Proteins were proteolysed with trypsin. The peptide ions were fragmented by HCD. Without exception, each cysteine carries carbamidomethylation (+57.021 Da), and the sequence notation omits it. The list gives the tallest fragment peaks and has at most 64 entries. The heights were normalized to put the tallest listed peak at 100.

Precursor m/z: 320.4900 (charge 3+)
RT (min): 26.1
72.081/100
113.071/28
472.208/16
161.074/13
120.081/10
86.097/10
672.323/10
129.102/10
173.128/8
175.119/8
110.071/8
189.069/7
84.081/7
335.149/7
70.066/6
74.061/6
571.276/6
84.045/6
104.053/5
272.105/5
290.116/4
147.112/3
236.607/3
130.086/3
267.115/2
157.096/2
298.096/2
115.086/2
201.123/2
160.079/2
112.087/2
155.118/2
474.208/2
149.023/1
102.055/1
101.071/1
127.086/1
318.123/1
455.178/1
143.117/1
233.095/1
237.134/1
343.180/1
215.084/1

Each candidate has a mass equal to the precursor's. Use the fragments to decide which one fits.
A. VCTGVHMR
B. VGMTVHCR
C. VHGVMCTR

VGMTVHCR, option B. Compare the matched b and y ions: 1 for A, 7 for B and 2 for C.

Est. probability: 0.99
Peak annotations:
- 175.119: y1
- 335.149: y2
- 472.208: y3
- 236.607: y3^2
- 571.276: y4
- 672.323: y5
- 157.096: b2
- 318.123: y2-NH3
- 455.178: y3-NH3
- 129.102: a2
- 161.074: internal GM-CO
- 173.128: internal TV-CO
- 189.069: internal GM
- 201.123: internal TV
- 215.084: internal MT-H2O
- 233.095: internal MT
- 237.134: internal VH
- 272.105: internal GMT-H2O
- 290.116: internal GMT
- 298.096: internal HC
- 72.081: immonium V
- 74.061: immonium T
- 104.053: immonium M
- 110.071: immonium H
- 112.087: immonium R-NH3